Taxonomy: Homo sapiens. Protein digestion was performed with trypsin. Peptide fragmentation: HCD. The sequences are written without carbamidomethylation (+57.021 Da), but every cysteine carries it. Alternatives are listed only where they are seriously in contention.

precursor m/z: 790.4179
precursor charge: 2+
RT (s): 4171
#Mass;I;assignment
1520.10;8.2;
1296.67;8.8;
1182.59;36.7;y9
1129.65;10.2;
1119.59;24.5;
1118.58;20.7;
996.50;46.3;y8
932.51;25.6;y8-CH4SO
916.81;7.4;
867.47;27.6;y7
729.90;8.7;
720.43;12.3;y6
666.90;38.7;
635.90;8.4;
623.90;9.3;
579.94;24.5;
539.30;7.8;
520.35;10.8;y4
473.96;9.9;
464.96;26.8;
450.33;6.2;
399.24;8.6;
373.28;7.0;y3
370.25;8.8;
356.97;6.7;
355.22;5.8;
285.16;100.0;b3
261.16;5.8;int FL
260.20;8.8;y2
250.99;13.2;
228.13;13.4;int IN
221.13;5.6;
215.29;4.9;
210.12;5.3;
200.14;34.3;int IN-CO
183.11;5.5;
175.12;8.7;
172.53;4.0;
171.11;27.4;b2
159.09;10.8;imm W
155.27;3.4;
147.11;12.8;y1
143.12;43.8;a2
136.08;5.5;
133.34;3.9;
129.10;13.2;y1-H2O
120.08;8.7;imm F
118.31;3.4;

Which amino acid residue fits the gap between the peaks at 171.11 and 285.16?
gap=114.05; residue=asparagine (N); residue mass=114.04

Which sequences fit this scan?
GINLWEM(+15.99)AEFLLK
Confidence in the match: confident
Other candidates: none

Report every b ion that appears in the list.
b2 and b3.

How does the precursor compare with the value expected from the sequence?
Error in ppm: +6.1 (calculated m/z 790.4131).